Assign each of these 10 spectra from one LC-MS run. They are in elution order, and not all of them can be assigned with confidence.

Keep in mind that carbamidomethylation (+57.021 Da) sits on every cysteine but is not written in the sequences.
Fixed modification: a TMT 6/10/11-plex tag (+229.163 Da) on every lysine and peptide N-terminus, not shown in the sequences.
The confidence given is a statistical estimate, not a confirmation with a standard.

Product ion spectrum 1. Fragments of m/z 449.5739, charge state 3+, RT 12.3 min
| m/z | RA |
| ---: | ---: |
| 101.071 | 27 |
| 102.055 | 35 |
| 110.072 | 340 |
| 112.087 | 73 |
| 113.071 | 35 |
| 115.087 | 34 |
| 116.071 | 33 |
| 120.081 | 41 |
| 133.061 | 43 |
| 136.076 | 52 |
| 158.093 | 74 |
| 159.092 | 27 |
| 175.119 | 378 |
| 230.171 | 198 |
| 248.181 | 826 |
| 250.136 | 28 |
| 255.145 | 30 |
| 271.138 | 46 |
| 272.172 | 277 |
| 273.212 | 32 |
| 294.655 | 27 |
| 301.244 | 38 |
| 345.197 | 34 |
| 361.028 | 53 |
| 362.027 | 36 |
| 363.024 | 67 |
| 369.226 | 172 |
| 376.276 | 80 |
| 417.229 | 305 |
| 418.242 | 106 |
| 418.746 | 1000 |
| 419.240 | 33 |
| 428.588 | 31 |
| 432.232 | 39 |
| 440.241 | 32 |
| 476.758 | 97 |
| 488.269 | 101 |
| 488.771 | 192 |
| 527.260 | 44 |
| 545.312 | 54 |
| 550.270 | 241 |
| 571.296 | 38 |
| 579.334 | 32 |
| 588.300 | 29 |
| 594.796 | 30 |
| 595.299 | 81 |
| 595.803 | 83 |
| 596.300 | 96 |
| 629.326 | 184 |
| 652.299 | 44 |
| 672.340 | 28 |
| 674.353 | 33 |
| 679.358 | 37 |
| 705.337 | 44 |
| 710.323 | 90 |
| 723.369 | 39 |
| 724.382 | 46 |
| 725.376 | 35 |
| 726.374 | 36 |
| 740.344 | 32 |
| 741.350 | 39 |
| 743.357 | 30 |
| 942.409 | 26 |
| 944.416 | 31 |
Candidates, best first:
* DSLETSATHR as its M+1 isotope (toss-up, 40%)
Fragment assignments:
102.055	imm(E)
110.072	imm(H)
112.087	imm(R-NH3)
158.093	y1-NH3
175.119	y1
230.171	tag ion
345.197	b1
432.232	b2
545.312	b3
571.296	y5
672.340	y6
674.353	b4

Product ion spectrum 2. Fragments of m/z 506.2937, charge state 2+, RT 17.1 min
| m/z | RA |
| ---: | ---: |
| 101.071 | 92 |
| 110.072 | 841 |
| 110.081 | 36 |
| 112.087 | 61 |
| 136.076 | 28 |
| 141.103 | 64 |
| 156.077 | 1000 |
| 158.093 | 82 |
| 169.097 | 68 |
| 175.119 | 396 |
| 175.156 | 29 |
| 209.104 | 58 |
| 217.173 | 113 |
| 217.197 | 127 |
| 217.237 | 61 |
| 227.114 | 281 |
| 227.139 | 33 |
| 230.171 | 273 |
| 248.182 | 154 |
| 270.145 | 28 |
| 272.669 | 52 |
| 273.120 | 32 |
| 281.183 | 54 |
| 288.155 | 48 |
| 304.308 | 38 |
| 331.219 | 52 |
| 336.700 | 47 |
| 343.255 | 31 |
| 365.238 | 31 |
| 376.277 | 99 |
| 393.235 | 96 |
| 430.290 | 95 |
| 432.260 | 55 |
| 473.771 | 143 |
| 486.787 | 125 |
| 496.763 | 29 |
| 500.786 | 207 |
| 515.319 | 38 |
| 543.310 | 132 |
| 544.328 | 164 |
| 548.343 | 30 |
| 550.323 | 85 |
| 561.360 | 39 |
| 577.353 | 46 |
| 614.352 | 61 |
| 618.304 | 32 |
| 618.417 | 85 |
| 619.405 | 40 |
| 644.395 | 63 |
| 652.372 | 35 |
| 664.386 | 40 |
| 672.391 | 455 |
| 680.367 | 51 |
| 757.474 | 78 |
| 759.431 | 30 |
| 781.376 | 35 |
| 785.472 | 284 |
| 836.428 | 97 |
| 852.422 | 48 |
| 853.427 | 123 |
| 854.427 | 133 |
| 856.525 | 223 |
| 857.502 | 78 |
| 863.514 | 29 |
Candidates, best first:
* TVNQLAH (near certain, 98%)
Theoretical neutral mass: 1010.5712 Da; Order not shown by the fragments: none
Fragment assignments:
101.071	imm(Q)
110.072	imm(H)
156.077	y1
209.104	y2-H2O
227.114	y2
230.171	tag ion
331.219	b1
430.290	b2
544.328	b3
644.395	a4
672.391	b4
757.474	a5
785.472	b5

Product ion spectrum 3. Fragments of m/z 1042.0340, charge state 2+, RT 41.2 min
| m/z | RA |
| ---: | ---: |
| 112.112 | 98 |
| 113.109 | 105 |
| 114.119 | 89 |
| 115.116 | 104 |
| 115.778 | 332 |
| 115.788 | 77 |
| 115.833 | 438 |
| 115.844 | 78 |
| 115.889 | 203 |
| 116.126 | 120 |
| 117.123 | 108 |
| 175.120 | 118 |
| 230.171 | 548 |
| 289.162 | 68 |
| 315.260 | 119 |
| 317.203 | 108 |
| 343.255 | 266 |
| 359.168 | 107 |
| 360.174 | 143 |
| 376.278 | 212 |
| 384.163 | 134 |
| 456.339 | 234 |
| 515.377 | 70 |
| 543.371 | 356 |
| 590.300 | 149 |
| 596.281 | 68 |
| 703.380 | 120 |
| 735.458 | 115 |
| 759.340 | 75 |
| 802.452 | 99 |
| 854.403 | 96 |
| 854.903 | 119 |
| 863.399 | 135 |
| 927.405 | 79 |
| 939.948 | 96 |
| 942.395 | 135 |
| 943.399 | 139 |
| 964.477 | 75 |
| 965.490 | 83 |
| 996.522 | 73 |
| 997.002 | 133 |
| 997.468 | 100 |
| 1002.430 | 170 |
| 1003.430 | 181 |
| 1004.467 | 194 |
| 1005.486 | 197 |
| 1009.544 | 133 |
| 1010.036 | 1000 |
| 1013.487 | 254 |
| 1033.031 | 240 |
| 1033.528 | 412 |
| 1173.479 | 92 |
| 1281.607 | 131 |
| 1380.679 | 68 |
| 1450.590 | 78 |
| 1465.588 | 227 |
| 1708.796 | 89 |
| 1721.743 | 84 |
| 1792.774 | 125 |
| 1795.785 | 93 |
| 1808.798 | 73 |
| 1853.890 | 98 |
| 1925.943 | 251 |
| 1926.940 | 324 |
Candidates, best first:
* SSGEIVYCGQVFEK + a sodium ion in place of a proton (+21.982 Da) (site open) (toss-up, 40%)
Fragment assignments:
230.171	tag ion
317.203	b1
376.278	y1
590.300	b4
703.380	b5
802.452	b6
1033.031	p-H2O++
1033.528	p-NH3++
1281.607	y8
1380.679	y9

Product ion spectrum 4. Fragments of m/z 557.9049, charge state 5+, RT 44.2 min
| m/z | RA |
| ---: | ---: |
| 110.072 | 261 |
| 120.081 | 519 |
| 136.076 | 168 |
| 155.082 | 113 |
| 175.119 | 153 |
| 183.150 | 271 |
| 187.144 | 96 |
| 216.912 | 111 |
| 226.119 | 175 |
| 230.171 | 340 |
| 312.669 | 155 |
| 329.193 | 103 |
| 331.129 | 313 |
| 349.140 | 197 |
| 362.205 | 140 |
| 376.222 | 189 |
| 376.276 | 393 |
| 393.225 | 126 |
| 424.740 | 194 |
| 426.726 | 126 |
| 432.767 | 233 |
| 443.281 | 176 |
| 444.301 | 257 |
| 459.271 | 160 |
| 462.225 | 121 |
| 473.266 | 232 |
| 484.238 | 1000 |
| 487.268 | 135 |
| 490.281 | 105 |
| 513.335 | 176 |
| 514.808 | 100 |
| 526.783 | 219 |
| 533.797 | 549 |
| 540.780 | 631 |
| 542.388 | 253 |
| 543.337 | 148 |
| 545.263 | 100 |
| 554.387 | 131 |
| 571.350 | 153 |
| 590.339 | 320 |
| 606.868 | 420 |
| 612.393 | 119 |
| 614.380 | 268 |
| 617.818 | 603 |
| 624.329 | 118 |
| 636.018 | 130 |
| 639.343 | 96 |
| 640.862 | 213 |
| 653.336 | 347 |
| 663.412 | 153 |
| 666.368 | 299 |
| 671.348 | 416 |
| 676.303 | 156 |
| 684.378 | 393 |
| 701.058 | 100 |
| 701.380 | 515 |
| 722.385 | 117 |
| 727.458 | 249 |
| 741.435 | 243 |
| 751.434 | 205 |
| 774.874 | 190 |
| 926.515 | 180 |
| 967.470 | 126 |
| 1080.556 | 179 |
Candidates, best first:
* AADHVEDLPGALSTLSDLHTHK (likely, 75%)
Fragment assignments:
110.072	imm(H)
155.082	int. PG
226.119	int. PGA
230.171	tag ion
312.669	b4++
362.205	b5++
376.222	y4++
376.276	y1
426.726	b6++
432.767	y5++
484.238	b7++
487.268	b3
490.281	y6++
513.335	y2
533.797	y7++
540.780	b8++
590.339	y8++
614.380	y3
617.818	b10++
624.329	b4
640.862	y9++
653.336	b11++
684.378	y10++
967.470	b7
1080.556	b8

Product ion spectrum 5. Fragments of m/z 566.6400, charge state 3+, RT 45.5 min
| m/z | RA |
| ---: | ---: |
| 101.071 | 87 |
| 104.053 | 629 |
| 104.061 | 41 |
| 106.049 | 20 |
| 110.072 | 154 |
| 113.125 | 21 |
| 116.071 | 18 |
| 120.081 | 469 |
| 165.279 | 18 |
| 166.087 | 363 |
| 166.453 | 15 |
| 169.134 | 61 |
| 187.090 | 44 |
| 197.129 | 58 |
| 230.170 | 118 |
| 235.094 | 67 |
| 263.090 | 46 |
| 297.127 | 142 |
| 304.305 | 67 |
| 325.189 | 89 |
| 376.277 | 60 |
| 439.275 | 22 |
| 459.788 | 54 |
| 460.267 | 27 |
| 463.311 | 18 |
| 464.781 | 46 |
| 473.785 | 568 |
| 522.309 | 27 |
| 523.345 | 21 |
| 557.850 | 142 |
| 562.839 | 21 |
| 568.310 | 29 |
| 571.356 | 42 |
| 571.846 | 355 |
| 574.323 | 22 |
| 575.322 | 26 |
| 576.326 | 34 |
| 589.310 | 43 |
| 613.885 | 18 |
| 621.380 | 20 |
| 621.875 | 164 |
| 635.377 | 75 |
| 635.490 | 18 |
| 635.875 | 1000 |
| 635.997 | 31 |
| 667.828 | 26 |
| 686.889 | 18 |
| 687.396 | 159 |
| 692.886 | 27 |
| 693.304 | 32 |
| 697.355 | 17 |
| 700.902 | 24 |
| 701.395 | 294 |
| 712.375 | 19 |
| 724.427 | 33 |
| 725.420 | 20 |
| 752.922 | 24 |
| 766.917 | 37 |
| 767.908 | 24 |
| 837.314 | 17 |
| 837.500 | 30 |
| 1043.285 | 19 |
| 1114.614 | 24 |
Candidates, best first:
* TEEKPVQMMF (near certain, 99%)
Theoretical neutral mass: 1696.8934 Da; Protein: Serpin B6 (Serpinb6a, A0ABK0LM84); Organism: Rattus norvegicus; Order not shown by the fragments: T1-E3
Fragment assignments:
101.071	imm(Q)
104.053	imm(M)
120.081	imm(F)
166.087	y1
169.134	int. PV-CO
197.129	int. PV
230.170	tag ion
235.094	int. MM-CO
263.090	int. MM
297.127	y2
325.189	int. PVQ
464.781	b4-H2O++
473.785	b4++
522.309	b5++
562.839	b6-H2O++
571.846	b6++
589.310	b3
635.875	b7++
692.886	b8-NH3++
701.395	b8++
766.917	b9++

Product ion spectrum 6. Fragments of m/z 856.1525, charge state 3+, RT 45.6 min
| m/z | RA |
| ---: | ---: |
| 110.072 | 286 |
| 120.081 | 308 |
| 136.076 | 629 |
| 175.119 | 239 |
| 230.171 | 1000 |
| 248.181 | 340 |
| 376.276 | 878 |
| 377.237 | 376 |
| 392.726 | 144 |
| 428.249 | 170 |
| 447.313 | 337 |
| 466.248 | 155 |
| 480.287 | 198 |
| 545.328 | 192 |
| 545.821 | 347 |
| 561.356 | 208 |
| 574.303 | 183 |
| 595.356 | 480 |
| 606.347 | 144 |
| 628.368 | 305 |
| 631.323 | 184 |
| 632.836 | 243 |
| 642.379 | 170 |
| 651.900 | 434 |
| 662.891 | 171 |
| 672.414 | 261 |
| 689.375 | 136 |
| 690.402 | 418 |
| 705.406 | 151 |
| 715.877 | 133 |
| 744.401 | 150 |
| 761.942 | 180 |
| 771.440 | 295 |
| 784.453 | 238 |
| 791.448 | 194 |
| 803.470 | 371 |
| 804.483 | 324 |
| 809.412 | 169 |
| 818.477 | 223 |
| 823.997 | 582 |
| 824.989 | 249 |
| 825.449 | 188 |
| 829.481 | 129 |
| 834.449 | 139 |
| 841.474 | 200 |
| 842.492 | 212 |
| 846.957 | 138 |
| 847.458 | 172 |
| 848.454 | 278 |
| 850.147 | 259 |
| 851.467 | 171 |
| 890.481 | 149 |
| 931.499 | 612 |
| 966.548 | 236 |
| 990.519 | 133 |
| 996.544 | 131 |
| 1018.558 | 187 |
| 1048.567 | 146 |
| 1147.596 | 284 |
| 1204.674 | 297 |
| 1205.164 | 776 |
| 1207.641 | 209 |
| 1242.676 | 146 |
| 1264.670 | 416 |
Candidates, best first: unassigned

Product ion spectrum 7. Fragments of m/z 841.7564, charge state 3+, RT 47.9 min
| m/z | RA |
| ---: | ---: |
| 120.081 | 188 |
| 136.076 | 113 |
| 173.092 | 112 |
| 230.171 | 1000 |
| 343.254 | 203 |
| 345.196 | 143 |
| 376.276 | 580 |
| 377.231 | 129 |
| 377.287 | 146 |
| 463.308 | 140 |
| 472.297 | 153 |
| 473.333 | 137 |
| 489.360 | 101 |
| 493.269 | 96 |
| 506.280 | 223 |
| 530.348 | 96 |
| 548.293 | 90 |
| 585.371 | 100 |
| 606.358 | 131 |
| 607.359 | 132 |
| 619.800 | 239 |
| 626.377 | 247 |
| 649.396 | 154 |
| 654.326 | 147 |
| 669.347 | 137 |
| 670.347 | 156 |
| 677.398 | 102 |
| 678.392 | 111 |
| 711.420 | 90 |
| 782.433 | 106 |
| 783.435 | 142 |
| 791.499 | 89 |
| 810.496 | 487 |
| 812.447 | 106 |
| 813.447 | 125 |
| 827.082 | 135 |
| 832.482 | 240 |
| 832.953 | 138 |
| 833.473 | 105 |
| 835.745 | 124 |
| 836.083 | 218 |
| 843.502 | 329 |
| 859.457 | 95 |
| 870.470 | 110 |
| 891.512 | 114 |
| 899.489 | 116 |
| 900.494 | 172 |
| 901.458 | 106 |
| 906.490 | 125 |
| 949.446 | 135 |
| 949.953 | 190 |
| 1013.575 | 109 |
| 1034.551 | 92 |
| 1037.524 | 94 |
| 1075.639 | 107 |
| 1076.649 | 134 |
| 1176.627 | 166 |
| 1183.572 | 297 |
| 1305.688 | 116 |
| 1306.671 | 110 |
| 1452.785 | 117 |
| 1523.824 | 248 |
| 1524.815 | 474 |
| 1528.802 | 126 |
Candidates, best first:
* LEICNLTPDTLTCDSYK, carrying a sodium ion in place of a proton (+21.982 Da) at an undetermined site (toss-up, 40%)
Fragment assignments:
136.076	imm(Y)
230.171	tag ion
343.254	b1
376.276	y1
472.297	b2
626.377	y3
835.745	p-H2O+++
836.083	p-NH3+++
859.457	b5

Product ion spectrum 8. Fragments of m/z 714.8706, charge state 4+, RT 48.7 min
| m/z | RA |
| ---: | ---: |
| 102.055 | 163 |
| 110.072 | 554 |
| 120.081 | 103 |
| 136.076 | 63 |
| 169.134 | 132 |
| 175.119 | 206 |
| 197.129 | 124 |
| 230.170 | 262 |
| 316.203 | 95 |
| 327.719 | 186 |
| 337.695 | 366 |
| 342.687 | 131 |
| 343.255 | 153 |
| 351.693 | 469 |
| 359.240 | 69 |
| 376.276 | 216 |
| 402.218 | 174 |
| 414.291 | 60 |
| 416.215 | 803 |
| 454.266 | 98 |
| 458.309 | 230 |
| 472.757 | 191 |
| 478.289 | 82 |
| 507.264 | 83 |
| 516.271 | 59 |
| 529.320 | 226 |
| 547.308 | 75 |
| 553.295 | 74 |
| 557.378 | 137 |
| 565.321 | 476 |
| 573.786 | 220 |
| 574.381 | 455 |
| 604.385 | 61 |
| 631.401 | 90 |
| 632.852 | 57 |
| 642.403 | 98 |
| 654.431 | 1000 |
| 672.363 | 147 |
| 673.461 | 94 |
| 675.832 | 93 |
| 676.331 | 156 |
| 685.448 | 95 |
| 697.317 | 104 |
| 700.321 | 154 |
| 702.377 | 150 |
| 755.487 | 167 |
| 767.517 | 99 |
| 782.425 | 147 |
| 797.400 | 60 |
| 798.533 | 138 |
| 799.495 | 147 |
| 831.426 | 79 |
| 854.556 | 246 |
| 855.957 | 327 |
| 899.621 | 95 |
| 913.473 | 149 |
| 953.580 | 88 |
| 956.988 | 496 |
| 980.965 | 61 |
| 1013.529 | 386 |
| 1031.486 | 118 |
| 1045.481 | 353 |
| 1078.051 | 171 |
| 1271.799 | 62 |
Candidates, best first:
* TFSHELSDFGLESTTGEIPVVAIR plus a sodium ion in place of a proton (+21.982 Da), site not determined (very likely, 90%)
Protein: Protein disulfide-isomerase A3 (Pdia3, P11598); Organism: Rattus norvegicus
Fragment assignments:
102.055	imm(E)
110.072	imm(H)
120.081	imm(F)
169.134	int. PV-CO
175.119	y1
197.129	int. PV
230.170	tag ion
327.719	y6++
342.687	b4-H2O++
351.693	b4++
359.240	y3
416.215	b5++
458.309	y4
472.757	b6++
478.289	b2
507.264	b7-H2O++
516.271	b7++
547.308	b3-H2O
557.378	y5
565.321	b3
573.786	b8++
654.431	y6
675.832	b10++
702.377	b4
767.517	y7
782.425	y15++
831.426	b5
855.957	y16++
913.473	y17++
953.580	y9
956.988	y18++
980.965	b16++
1013.529	y19++
1045.481	b17++
1078.051	y20++

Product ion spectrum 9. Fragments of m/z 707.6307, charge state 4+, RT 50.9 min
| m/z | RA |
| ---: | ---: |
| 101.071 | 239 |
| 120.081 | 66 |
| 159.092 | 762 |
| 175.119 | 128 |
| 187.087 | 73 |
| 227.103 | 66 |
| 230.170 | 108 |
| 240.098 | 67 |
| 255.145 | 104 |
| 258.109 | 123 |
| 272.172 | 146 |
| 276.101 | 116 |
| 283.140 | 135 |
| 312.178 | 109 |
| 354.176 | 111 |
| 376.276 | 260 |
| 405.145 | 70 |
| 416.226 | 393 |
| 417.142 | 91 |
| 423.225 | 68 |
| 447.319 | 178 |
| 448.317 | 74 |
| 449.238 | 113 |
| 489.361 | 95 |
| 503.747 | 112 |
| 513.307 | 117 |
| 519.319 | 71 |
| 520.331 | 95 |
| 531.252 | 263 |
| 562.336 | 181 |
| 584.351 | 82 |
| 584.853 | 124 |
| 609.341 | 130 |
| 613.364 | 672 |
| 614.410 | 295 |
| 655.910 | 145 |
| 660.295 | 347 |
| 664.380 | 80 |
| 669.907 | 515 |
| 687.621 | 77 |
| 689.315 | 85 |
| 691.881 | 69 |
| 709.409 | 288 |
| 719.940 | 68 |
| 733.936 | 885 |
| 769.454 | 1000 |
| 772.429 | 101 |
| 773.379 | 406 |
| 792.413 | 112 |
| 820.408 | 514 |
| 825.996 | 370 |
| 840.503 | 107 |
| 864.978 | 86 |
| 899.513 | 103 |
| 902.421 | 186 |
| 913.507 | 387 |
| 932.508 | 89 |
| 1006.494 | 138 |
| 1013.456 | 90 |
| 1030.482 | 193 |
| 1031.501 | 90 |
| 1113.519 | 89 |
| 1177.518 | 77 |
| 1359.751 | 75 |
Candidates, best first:
* LKD(-18.01)LEEGIQALM(+15.99)QELEDGSPR (toss-up, 45%)
* LKDLE(-18.01)EGIQALM(+15.99)QELEDGSPR (long shot, 35%)
Protein: Somatotropin (Gh1, P01244); Organism: Rattus norvegicus
Fragment assignments for the leading candidate:
101.071	imm(Q)
175.119	y1
230.170	tag ion
240.098	int. QE-H2O
255.145	y2-NH3
258.109	int. QE
272.172	y2
276.101	int. M(+15.99)Q
405.145	int. M(+15.99)QE
416.226	y4
520.331	b5++
531.252	y5
584.853	b6++
613.364	b7++
660.295	y6
669.907	b8++
733.936	b9++
769.454	b10++
773.379	y7
825.996	b11++
899.513	b12++
902.421	y8
1013.456	y9-NH3
1030.482	y9
1113.519	y10-CH4SO
1177.518	y10

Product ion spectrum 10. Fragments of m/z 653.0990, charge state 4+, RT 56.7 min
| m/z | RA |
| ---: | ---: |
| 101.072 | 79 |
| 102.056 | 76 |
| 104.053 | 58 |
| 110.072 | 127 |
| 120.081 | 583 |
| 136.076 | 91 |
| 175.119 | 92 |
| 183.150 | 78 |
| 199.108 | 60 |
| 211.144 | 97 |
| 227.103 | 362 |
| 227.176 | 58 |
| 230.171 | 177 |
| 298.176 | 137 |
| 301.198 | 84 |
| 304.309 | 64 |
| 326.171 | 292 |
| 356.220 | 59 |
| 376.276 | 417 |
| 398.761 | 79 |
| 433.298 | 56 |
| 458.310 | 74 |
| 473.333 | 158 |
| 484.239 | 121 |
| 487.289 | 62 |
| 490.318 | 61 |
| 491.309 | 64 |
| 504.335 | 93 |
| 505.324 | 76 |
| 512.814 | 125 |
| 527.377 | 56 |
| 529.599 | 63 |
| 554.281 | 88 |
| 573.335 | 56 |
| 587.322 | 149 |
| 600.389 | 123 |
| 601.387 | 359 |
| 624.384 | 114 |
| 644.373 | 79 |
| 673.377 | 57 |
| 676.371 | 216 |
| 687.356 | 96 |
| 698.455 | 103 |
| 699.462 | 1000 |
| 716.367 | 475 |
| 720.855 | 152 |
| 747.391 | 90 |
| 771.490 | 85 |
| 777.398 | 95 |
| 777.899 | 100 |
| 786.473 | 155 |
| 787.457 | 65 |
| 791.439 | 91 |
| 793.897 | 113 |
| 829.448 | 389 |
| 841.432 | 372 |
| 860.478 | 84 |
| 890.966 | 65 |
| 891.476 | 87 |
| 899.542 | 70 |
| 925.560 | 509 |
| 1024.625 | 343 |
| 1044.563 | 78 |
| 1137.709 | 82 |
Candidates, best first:
* ELDELVGAIEEHFFQPQK plus a sodium ion in place of a proton (+21.982 Da), site not determined (very likely, 90%)
Protein: Phosphoglucomutase 2 (Pgm2, F7FLB2); Organism: Rattus norvegicus
Fragment assignments:
101.072	imm(Q)
102.056	imm(E)
110.072	imm(H)
120.081	imm(F)
230.171	tag ion
301.198	y3++
376.276	y1
504.335	y2
587.322	b3
601.387	y3
716.367	b4
720.855	y9++
777.398	y10++
777.899	y10++ isotope
793.897	b12++
829.448	b5
841.432	y12++
890.966	y13++

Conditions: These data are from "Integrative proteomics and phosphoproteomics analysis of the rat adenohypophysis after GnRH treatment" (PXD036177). Taxonomy: Rattus norvegicus. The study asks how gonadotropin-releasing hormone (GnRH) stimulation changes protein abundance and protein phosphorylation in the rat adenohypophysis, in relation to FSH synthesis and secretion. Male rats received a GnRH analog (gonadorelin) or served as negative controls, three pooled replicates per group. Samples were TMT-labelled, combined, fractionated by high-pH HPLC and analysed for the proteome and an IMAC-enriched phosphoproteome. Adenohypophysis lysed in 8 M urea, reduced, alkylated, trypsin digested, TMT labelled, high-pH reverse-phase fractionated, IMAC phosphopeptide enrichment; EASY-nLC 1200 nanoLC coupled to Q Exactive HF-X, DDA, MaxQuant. Experimental condition: material: adenohypophysis; multiplexed conditions: negative control and GnRH (gonadorelin) treated. enzyme=trypsin. Fragmentation method: HCD.